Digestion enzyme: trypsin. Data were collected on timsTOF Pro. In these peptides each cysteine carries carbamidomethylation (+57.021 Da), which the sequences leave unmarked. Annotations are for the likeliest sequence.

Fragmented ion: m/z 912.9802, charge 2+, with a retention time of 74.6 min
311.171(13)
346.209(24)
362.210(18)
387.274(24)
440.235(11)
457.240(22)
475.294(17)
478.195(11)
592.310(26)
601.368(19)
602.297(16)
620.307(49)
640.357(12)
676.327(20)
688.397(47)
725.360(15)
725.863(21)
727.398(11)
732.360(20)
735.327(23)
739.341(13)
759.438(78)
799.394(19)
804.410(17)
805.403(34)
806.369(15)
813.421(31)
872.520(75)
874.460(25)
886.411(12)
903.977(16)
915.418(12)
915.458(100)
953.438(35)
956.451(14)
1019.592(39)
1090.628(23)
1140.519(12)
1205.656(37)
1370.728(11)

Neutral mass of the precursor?
With 1.00728 as the proton mass, (m/z − 1.00728) × 2 = 1823.946 Da.

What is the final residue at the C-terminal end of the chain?
Arginine (R)

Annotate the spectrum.
387.274: y3+
601.368: y5+
688.397: y6+
759.438: y7+
872.520: y8+
1019.592: y9+
1090.628: y10+
1205.656: y11+
457.240: b4+
620.307: b5+
735.327: b6+
806.369: b7+
953.438: b8+
804.410: y14-NH3++
311.171: b3-H2O+
602.297: b5-H2O+
592.310: a5+
903.977: parent-H2O++
478.195: QYDA internal

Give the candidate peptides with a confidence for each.
LSQQYDAFLASDVVIR [secure, 99%]

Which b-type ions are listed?
b4, b5, b6, b7 and b8.

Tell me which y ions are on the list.
y3, y5, y6, y7, y8, y9, y10 and y11.

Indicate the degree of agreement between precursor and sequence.
Computed m/z 912.9782, giving +2.2 ppm error.

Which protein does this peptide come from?
Ribosomal protein (EDS130_LOCUS36121, A0A815KYM3, Adineta ricciae), residues 104 to 119 (shared; other genes: 1).